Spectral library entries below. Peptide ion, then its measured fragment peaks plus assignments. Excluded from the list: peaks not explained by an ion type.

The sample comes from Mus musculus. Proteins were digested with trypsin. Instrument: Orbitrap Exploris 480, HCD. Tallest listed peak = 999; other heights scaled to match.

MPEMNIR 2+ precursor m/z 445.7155
175.119 113 y1+
199.108 96 int(PE-CO)
201.105 51 a2+
227.103 130 int(PE)
358.144 49 b3+
371.189 40 y6-H2O++
380.195 956 y6++
402.246 67 y3+
533.287 349 y4+
644.317 45 y5-H2O+
662.329 608 y5+
742.355 34 y6-NH3+
759.382 999 y6+
Conf.: 0.99

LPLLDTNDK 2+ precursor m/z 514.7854
129.102 277 y1-H2O+
147.113 174 y1+
183.149 478 a2+
211.144 425 b2+
458.243 999 y8++
477.231 180 y4+
592.258 240 y5+
705.341 701 y6+
818.427 566 y7+
915.481 295 y8+
Conf.: 0.99

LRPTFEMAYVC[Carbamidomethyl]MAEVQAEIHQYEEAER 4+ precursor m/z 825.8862
120.081 292 immonium F
133.043 206 immonium C(cam)
136.076 999 immonium Y
175.120 134 y1+
228.134 161 int(VQ)
473.745 384 b8++
555.275 315 b9++
604.810 154 b10++
687.818 168 y11++
743.337 205 y12-NH3++
744.413 231 b6+
751.849 190 y12++
796.344 175 y6+
801.382 296 y13++
865.906 345 y14++
875.447 235 b7+
901.425 774 y15++
924.410 177 y7+
946.483 785 b8+
966.943 502 y16++
1046.962 888 y17++
1061.465 365 y8+
1096.500 289 y18++
1109.550 658 b9+
1174.559 147 y9+
1208.617 310 b10+
1303.585 147 y10+
1374.634 183 y11+
1502.683 165 y12+
Conf.: 0.99